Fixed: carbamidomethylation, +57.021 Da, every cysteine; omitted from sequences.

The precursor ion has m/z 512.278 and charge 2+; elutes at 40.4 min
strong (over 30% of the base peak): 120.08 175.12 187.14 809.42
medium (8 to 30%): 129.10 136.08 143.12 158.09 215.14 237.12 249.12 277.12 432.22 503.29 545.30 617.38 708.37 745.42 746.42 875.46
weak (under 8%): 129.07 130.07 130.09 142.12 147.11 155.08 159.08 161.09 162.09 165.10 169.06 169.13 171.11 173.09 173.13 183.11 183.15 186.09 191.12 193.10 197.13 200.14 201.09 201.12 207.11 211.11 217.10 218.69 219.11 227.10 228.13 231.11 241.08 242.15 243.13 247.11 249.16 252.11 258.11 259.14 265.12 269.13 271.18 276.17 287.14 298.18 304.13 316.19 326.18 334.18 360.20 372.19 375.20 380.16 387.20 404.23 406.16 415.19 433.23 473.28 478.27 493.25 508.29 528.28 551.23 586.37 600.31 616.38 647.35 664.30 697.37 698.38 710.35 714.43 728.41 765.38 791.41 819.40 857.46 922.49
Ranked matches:
* TLTYLGAER	99%
PTMs: none | Elemental formula: C45H74N12O15 | Monoisotopic mass: 1022.5397 Da | Intensity explained: 51% | Bonds covered: 6 of 8 | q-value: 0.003 | Source protein: Enoyl-[acyl-carrier-protein] reductase [NADH] (fabI, B4EWL3)
Fragment assignments: 175.12 y1; 375.20 y3; 432.22 y4; 545.30 y5; 708.37 y6; 809.42 y7; 215.14 b2; 316.19 b3; 158.09 y1-17; 287.14 y2-17; 415.19 y4-17; 528.28 y5-17; 791.41 y7-18; 197.13 b2-18; 298.18 b3-18; 187.14 a2; 129.07 internal-GA; 143.12 internal-LG-28; 171.11 internal-LG; 173.09 internal-AE-28; 201.09 internal-AE; 237.12 internal-TY-28; 242.15 internal-LGA; 247.11 internal-TY-18; 258.11 internal-GAE; 265.12 internal-TY; 334.18 internal-YLG; 136.08 Imm-Y

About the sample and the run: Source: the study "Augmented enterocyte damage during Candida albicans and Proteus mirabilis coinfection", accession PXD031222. Species listed for the study: Candida albicans and Proteus mirabilis HI4320. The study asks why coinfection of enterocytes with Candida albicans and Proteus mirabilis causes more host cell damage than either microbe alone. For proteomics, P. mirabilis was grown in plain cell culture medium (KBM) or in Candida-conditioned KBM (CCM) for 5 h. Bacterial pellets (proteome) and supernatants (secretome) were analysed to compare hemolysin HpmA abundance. Protein digestion was performed with trypsin. Instrument = Q Exactive HF.